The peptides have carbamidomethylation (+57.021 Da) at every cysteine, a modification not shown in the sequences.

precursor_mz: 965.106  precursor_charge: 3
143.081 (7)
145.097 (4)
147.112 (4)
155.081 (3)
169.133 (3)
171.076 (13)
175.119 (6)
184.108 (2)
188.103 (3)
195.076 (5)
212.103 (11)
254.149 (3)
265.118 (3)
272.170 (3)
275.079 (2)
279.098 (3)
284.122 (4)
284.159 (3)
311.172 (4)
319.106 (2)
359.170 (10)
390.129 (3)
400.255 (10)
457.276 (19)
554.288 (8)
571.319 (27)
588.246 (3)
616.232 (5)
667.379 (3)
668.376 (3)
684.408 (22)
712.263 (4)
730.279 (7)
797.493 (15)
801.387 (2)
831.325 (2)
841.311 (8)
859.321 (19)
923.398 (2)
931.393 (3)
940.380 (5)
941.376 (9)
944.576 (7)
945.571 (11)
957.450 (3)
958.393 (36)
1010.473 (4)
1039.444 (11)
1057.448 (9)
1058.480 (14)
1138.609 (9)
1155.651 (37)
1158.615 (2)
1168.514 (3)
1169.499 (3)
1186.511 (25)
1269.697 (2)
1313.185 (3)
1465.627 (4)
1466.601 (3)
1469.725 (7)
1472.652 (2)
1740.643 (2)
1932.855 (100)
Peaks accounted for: y1 147.11, int(GP) 155.08, int(NP-CO) 184.11, int(NP) 212.10, int(PK(+27.99)) 254.15, int(CN) 275.08, int(YD) 279.10, int(GPK(+27.99)) 311.17, int(PNF) 359.17, y3 400.26, y4 457.28, y5-NH3 554.29, y5 571.32, b5 616.23, y6-NH3 667.38, y6 684.41, b6-H2O 712.26, b6 730.28, y7 797.49, a7 831.33, b7-H2O 841.31, b7 859.32, b8-H2O 940.38, b8-NH3 941.38, b8 958.39, b9-H2O 1039.44, b9 1057.45, y10-NH3 1138.61, y10 1155.65, b10 1186.51, y11 1269.70
Sequence: EEYGHNEVVEYDCNPNFIINGPK(+27.99)K
Posterior probability: 0.90
Calculated mass: 2892.3025 Da; Backbone bonds with an ion: 14 of 23; Source protein: Complement factor H-related protein 5 (CFHR5, Q9BXR6); Residues: 225-248; Species: Homo sapiens; Precursor neutral mass: 2892.296 Da; Order not shown by the fragments: E1-H5, Y11-C13, P15-F17, P22-K23

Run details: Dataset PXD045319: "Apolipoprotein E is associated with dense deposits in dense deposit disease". The sample was taken from Homo sapiens. Experimental condition: material: laser-microdissected glomeruli (FFPE kidney biopsy); clinical group: C3 glomerulonephritis. Proteins were cut into peptides with trypsin.